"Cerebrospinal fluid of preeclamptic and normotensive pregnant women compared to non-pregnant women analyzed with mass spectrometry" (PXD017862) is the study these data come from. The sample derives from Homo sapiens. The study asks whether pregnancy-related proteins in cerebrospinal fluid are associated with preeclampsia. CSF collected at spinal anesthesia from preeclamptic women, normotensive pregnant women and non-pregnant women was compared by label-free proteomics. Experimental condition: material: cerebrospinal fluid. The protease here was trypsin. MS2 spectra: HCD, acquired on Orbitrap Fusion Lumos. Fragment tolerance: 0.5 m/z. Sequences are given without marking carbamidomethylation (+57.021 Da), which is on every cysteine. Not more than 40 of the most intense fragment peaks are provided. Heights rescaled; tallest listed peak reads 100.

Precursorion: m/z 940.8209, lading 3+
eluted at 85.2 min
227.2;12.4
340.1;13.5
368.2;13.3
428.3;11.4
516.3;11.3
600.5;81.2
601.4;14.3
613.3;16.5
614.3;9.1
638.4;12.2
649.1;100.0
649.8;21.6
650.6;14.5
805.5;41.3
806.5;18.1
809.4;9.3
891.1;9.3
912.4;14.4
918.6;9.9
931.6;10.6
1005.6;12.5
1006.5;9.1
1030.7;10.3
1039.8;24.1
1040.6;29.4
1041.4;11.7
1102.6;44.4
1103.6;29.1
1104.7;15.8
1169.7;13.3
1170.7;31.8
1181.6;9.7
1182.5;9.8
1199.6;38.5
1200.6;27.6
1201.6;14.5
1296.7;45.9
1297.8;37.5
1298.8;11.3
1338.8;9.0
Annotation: nothing assigned
Proposed peptides: no reliable match